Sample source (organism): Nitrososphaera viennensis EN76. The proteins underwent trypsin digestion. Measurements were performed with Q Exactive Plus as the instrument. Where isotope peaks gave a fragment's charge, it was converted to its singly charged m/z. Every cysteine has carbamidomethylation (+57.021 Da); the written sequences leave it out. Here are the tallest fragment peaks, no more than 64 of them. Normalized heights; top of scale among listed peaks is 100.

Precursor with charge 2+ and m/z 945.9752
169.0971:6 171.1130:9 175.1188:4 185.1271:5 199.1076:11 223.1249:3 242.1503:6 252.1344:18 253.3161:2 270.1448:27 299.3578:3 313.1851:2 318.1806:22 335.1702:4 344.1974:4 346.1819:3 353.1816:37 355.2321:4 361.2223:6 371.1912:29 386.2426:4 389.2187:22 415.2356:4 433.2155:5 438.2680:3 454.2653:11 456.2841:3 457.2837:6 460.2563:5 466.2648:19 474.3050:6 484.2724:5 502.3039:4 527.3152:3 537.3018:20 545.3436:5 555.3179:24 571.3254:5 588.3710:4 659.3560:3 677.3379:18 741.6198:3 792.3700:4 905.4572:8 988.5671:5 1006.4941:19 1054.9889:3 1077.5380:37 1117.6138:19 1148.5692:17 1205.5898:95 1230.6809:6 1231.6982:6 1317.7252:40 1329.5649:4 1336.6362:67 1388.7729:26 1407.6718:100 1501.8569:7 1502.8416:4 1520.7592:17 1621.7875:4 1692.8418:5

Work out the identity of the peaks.
175.1188 (y1+ +R), 346.1819 (y3+ +GN), 433.2155 (y4+ +S), 677.3379 (y6+ +MI), 792.3700 (y7+ +D), 905.4572 (y8+ +L), 1006.4941 (y9+ +T), 1077.5380 (y10+ +A), 1148.5692 (y11+ +A), 1205.5898 (y12+ +G), 1336.6362 (y13+ +M), 1407.6718 (y14+ +A), 1520.7592 (y15+ +I), 1621.7875 (y16+ +T), 1692.8418 (y17+ +A), 199.1076 (b2+ +TP), 270.1448 (b3+ +A), 371.1912 (b4+ +T), 484.2724 (b5+ +I), 555.3179 (b6+ +A), 252.1344 (b3-H2O+), 353.1816 (b4-H2O+), 466.2648 (b5-H2O+), 537.3018 (b6-H2O+), 171.1130 (a2+), 242.1503 (a3+), 456.2841 (a5+), 527.3152 (a6+), 169.0971 (int(PA)), 185.1271 (int(IA)), 454.2653 (int(PATIA))

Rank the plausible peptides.
TPATIAMGAATLDMISGNR
Reliability: almost certain, 99%
Alternative assignments: none found

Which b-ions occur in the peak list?
b2, b3, b4, b5 and b6.

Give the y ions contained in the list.
y1, y3, y4, y6, y7, y8, y9, y10, y11, y12, y13, y14, y15, y16 and y17.

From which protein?
Luciferase-like monooxygenase family protein (mer, A0A060HGF9), residues 70 to 88.